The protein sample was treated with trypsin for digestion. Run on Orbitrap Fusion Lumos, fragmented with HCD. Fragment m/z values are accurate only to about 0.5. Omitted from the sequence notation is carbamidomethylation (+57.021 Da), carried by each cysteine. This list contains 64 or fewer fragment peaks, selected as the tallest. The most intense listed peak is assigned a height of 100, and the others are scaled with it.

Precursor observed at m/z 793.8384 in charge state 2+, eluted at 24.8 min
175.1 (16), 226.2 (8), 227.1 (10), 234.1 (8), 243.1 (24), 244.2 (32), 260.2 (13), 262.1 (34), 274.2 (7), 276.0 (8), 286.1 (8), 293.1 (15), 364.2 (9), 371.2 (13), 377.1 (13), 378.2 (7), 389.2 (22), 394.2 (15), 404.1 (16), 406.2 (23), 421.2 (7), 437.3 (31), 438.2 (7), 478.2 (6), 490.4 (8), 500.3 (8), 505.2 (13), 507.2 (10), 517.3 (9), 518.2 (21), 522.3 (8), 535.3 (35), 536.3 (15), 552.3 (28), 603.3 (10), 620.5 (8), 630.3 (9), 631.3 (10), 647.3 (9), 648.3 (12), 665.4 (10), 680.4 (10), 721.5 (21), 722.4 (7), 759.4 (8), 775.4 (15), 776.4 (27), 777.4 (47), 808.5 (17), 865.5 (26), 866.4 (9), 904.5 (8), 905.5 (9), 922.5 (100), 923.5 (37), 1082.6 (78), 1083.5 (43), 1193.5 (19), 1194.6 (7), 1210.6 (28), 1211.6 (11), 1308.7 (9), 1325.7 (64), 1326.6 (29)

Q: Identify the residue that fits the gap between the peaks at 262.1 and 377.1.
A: That is a gap of 115.0, so it matches aspartate (D) (residue mass 115.0).

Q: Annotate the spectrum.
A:
m/z 175.1: y1
m/z 234.1: a2
m/z 244.2: b2-H2O
m/z 262.1: b2
m/z 274.2: y2
m/z 377.1: b3
m/z 437.3: y3
m/z 438.2: y3+i
m/z 505.2: b4
m/z 647.3: b5-H2O or y5-NH3
m/z 648.3: b5-NH3
m/z 665.4: b5
m/z 721.5: y6
m/z 808.5: y7
m/z 865.5: y8
m/z 866.4: y8+i
m/z 904.5: y9-H2O
m/z 905.5: y9-NH3
m/z 922.5: y9
m/z 923.5: y9+i
m/z 1082.6: y10
m/z 1083.5: y10+i
m/z 1210.6: y11
m/z 1211.6: y11+i
m/z 1308.7: y12-NH3
m/z 1325.7: y12
m/z 1326.6: y12+i

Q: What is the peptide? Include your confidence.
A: TCDQCGGSGQVYVR
Estimated confidence: firm